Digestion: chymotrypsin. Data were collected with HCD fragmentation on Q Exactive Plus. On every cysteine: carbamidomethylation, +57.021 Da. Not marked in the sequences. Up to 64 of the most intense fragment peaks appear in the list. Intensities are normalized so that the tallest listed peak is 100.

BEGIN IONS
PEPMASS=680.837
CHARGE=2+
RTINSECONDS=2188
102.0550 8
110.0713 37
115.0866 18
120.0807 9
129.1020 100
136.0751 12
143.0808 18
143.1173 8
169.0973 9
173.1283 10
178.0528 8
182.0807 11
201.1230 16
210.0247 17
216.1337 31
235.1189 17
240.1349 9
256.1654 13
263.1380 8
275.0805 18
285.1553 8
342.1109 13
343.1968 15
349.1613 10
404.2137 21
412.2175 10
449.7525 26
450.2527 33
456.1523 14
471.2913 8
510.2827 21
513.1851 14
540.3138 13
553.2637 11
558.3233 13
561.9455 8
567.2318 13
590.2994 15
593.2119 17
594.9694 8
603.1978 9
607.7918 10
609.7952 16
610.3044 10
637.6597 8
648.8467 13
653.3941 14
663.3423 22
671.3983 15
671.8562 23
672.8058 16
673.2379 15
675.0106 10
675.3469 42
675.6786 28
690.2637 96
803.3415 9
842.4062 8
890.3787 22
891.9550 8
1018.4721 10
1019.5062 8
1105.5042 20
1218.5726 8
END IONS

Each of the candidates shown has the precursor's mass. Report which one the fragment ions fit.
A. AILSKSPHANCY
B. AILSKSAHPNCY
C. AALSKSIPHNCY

AALSKSIPHNCY (C). Count of matched b and y ions: 5 for A, 7 for B and 18 for C.

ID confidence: very strong, 99%
Peak labels:
m/z 110.07: immonium H
m/z 115.09: a2+
m/z 136.08: immonium Y
m/z 143.08: b2+
m/z 173.13: internal LS-CO
m/z 182.08: y1+
m/z 201.12: internal LS
m/z 216.13: internal SK
m/z 235.12: internal PH
m/z 256.17: b3+
m/z 275.08: internal NC
m/z 342.11: y2+
m/z 343.20: b4+
m/z 349.16: internal PHN
m/z 456.15: y3+
m/z 471.29: b5+
m/z 510.28: b10++
m/z 540.31: b6-H2O+
m/z 558.32: b6+
m/z 590.30: b11++
m/z 593.21: y4+
m/z 609.80: y10++
m/z 653.39: b7-H2O+
m/z 671.40: b7+
m/z 673.24: y5-NH3+
m/z 690.26: y5+
m/z 803.34: y6+
m/z 890.38: y7+
m/z 1018.47: y8+
m/z 1105.50: y9+